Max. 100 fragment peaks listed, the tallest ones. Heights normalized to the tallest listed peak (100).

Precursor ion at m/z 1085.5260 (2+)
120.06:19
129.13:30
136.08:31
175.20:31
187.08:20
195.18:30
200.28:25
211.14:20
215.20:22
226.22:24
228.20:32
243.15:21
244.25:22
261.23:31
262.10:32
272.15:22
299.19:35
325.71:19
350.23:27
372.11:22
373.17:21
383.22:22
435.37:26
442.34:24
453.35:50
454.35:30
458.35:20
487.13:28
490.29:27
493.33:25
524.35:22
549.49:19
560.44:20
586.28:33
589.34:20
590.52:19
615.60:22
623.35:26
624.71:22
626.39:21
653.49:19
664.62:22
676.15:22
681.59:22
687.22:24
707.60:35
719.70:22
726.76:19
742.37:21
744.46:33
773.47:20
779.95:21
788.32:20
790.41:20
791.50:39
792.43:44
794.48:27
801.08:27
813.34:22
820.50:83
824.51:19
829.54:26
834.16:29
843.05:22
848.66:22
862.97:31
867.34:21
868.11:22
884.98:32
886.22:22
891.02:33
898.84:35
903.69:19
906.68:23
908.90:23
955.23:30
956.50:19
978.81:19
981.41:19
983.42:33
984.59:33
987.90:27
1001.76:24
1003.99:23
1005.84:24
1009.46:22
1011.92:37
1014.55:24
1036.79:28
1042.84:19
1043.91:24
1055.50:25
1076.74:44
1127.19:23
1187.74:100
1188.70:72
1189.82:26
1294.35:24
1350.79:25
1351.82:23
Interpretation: YYADLGHYPAIDIESSISR [secure]
Modifications: none
Theoretical neutral mass: 2169.0378 Da
Precursor error: -0.2 ppm
Intensity explained: 28%
Backbone bonds with an ion: 10 of 18
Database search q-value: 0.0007
Residues the ladder does not order: Y1-D4, P9-I11, I13-E14, S15-I17
Ions assigned: 175.20 = y1; 244.25 = y2-H2O; 262.10 = y2; 299.19 = a2; 549.49 = y5; 626.39 = b5; 676.15 = y12²⁺; 744.46 = y13²⁺; 791.50 = y7; 792.43 = a7; 820.50 = b7; 829.54 = y15²⁺; 906.68 = y8; 955.23 = b17²⁺; 983.42 = b8; 1076.74 = parent-H2O²⁺; 1187.74 = y11; 1188.70 = y11 isotope; 1350.79 = y12; 1351.82 = y12 isotope

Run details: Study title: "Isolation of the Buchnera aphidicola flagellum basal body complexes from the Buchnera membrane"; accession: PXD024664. The biological source of the sample is Buchnera aphidicola str. APS (Acyrthosiphon pisum). The sample: strain: APS (symbiont of Acyrthosiphon pisum); material: Buchnera cells isolated from pea aphids; host: Acyrthosiphon pisum line LSR1, 4th instar. Enzyme: trypsin. Run on Orbitrap Fusion. Fragments were measured at unit resolution, so match them within 0.5 m/z.